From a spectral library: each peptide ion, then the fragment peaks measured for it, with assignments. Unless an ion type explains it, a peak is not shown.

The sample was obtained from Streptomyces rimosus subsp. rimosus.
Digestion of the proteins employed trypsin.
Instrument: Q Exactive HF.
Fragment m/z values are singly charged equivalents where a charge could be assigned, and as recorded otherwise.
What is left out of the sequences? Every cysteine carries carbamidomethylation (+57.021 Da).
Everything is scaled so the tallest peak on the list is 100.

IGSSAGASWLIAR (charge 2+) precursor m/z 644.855
143.118	17	a2
159.091	25	Imm-W
171.113	45	b2
175.120	73	y1
246.156	17	y2
303.131	9	internal GSSA
359.242	9	y3
472.326	10	y4
658.410	16	y5
745.437	26	y6
816.474	18	y7
873.497	100	y8
944.535	40	y9
1031.561	37	y10
1118.600	18	y11
1175.617	45	y12
Chance of being right: 0.99

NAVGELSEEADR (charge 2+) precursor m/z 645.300
102.055	11	Imm-E
112.087	9	Imm-R-NH3
158.093	41	a2
175.119	100	y1
186.088	39	b2
228.135	11	internal AVG
285.156	28	b3
706.303	18	y6
819.381	15	y7
1005.452	69	y9
1104.517	26	y10
Chance of being right: 0.99

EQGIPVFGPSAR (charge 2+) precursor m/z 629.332
101.072	2	Imm-Q
102.056	3	a1
120.081	2	Imm-F
143.118	12	internal GI-CO
169.134	5	internal PV-CO
171.113	1	internal GI
175.119	5	y1
197.129	3	internal PV
240.098	13	b2-H2O
241.082	1	b2-NH3
258.109	6	b2
297.120	25	b3-H2O
315.130	16	b3
400.219	4	a4
428.214	1	b4
430.243	1	y4
470.236	1	y5-NH3
487.263	6	y5
617.305	1	y6-NH3
634.332	11	y6
733.397	2	y7
812.436	1	y8-H2O
813.426	3	y8-NH3
830.453	100	y8
1000.558	9	y10
Chance of being right: 0.99

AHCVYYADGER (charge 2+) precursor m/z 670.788
110.072	26	Imm-H
112.087	2	Imm-R-NH3
136.076	2	Imm-Y
158.093	2	y1-NH3
175.120	17	y1
181.109	28	a2
191.093	4	b2-H2O
209.104	100	b2
298.098	8	internal HC
344.159	2	y3-NH3
361.184	48	y3
369.135	34	b3
397.168	3	internal HCV
423.169	4	internal CVY
459.189	2	y4-NH3
468.205	6	b4
476.211	3	y4
631.267	3	b5
693.292	2	y6-NH3
710.312	15	y6
873.384	54	y7
972.444	37	y8
1114.475	2	y9-H2O
1115.451	2	y9-NH3
1132.475	94	y9
1269.534	17	y10
Chance of being right: 0.99